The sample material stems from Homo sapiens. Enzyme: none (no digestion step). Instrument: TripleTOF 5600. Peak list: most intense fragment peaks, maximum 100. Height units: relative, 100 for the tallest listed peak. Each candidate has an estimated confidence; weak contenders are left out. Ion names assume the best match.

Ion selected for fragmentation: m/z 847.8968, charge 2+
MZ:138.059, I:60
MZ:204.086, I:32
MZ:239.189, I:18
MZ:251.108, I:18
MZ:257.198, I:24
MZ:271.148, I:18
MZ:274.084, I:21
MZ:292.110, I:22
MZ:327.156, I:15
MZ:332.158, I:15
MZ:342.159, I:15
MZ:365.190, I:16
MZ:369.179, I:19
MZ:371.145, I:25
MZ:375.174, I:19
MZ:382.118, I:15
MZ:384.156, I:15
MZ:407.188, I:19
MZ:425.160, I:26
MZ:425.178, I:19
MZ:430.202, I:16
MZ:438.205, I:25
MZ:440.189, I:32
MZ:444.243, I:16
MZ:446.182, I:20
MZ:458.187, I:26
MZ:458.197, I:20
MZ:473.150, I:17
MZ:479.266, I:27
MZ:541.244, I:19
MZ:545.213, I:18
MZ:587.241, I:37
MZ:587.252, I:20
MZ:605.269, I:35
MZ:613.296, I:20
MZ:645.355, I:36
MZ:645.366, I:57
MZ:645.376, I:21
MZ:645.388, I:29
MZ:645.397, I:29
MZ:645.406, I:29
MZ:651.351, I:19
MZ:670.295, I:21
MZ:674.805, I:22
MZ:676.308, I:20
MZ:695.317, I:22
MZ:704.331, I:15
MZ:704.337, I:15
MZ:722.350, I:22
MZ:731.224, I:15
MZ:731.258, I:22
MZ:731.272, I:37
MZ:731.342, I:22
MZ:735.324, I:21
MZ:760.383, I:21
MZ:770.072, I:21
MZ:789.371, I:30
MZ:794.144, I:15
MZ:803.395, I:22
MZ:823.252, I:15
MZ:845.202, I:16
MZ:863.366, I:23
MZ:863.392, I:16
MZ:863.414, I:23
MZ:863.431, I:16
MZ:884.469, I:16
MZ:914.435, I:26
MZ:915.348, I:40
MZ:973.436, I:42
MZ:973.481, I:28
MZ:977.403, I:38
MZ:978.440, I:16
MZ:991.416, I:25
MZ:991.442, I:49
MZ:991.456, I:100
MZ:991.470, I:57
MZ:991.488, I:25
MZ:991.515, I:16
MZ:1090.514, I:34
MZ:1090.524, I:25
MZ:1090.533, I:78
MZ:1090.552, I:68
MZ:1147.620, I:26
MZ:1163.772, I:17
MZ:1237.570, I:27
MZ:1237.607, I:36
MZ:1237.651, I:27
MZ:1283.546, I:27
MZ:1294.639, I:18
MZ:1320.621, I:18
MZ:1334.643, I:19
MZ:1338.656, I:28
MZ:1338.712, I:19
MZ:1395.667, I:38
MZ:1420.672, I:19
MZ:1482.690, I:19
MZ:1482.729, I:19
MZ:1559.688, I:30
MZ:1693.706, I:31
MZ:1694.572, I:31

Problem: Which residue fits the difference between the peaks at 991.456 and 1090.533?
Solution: The gap is 99.077, which matches valine (V), residue mass 99.068.

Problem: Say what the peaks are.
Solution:
y7: 645.366
y8 +D: 760.383
y9 +C: 863.414
y10 +Q: 991.456
y11 +V: 1090.533
y12 +F: 1237.607
y13 +T: 1338.656
y14 +G: 1395.667
y15 +S: 1482.690
b5: 458.187
b7 +FV: 704.331
b13^2+: 674.805
b14^2+ +I: 731.342
y10-H2O: 973.436
y13-H2O: 1320.621
b6-H2O: 587.241
b14-H2O^2+: 722.350
int. CDAR: 446.182

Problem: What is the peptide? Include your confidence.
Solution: DPSGTFVQCDARAIGSA - very high

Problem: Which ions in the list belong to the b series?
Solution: b5, b7, b13 and b14.

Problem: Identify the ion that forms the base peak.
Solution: The ion at m/z 991.456 is y10, corresponding to the last 10 residues (QCDARAIGSA), charge 1+.

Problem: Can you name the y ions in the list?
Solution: y7, y8, y9, y10, y11, y12, y13, y14 and y15.